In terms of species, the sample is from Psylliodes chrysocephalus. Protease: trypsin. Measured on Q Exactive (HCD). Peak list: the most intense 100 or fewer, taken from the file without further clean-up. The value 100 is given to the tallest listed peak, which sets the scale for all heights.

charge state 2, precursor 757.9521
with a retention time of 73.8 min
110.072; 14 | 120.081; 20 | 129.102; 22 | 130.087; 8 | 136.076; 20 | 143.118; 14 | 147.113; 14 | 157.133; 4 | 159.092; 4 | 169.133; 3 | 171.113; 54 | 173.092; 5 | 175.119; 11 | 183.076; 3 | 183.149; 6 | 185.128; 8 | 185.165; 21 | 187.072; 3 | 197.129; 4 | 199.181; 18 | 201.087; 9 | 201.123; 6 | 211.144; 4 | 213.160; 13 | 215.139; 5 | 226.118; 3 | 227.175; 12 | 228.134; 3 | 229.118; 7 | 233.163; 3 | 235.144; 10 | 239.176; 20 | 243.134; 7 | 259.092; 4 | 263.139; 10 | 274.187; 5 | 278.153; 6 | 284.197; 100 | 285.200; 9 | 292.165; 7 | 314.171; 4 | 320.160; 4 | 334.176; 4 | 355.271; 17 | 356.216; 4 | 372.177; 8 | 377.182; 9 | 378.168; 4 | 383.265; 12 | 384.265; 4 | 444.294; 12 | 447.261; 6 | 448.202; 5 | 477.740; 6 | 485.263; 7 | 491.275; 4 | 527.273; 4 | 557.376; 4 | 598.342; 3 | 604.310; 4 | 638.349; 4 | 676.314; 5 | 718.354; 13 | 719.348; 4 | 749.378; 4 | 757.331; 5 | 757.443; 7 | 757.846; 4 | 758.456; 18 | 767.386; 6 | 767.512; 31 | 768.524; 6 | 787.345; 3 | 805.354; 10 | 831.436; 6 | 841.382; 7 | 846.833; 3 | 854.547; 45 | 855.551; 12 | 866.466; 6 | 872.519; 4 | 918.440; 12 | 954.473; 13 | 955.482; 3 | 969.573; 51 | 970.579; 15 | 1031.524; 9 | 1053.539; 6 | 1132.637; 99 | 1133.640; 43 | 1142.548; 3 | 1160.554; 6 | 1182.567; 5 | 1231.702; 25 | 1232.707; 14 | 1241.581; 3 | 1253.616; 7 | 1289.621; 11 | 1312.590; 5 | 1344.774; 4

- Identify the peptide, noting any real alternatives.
  1. VALVYDSPLLGIVR (0.99)

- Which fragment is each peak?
  * 175.12 = y1
* 274.19 = y2
* 444.29 = y4
* 557.38 = y5
* 767.51 = y7
* 854.55 = y8
* 969.57 = y9
* 1132.64 = y10
* 1231.70 = y11
* 171.11 = b2
* 284.20 = b3
* 383.27 = b4
* 143.12 = a2
* 355.27 = a4
* 157.13 = int. AL-CO
* 183.15 = int. PL-CO
* 185.13 = int. AL
* 185.17 = int. LV-CO
* 199.18 = int. LL-CO
* 211.14 = int. PL
* 213.16 = int. LV
* 227.18 = int. LL
* 235.14 = int. VY-CO
* 263.14 = int. VY
* 378.17 = int. VYD
* 447.26 = int. ALVY
* 136.08 = imm Y
* 285.20 = b3+i
* 855.55 = y8+i
* 970.58 = y9+i
* 1133.64 = y10+i
* 1232.71 = y11+i

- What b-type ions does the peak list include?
  b2, b3 and b4.